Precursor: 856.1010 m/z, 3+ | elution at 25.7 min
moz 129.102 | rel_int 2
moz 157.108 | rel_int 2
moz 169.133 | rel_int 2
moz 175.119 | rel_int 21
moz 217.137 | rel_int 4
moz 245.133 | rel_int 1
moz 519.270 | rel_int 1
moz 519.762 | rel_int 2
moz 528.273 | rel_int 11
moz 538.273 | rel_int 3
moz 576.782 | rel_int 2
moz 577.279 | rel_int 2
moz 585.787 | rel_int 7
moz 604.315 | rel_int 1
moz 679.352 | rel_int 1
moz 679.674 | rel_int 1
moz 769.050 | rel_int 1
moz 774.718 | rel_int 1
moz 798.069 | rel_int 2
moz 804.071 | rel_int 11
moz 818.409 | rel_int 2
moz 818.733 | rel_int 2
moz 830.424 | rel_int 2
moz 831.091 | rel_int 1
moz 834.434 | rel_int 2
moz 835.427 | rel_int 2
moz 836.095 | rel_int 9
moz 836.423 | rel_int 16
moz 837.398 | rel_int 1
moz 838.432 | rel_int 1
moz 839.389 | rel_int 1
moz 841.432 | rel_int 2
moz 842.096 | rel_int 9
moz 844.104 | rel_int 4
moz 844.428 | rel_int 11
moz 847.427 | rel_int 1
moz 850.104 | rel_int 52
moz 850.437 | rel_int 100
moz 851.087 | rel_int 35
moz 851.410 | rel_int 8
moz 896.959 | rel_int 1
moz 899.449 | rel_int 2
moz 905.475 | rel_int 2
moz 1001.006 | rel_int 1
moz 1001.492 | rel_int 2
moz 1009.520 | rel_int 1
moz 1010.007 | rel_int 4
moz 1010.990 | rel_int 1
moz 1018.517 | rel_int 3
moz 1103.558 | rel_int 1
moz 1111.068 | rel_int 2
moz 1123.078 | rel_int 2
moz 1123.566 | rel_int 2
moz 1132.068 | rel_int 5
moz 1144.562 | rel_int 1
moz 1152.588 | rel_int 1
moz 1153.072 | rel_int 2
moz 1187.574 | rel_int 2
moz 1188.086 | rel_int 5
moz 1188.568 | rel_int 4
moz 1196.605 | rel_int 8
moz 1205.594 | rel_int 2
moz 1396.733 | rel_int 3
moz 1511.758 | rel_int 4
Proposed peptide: IMGTQPEGIRLAEDREYFRER
Confidence: 0.90
Error: +2.1 ppm | Bond coverage: 9 of 20 | Neutral mass: 2565.281 Da
Fragment matches:
175.12  y1
899.45  y6
528.27  y7 2+
585.79  y8 2+
905.48  y14 2+
1018.52  y16 2+
818.41  y20 3+
245.13  b2
1396.73  b13
1511.76  b14
834.43  b15 2+
1132.07  b19 2+
1196.61  b20 2+
157.11  y1-H2O
519.27  y7-H2O 2+
519.76  y7-NH3 2+
576.78  y8-H2O 2+
577.28  y8-NH3 2+
896.96  y14-NH3 2+
1009.52  y16-H2O 2+
1010.01  y16-NH3 2+
1152.59  y19-H2O 2+
1153.07  y19-NH3 2+
1123.08  b19-H2O 2+
1123.57  b19-NH3 2+
1187.57  b20-H2O 2+
1188.09  b20-NH3 2+
217.14  a2
850.10  precursor-H2O 3+
850.44  precursor-NH3 3+

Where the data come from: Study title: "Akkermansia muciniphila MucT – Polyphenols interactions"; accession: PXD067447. Taxon: Akkermansia muciniphila ATCC BAA-835. Sample details: strain: MucT (ATCC BAA-835); material: cells; medium: basal medium; treatment: vehicle control; time: 21 h. Digested with trypsin. Mass spectrometer Orbitrap Exploris 480, fragmentation HCD.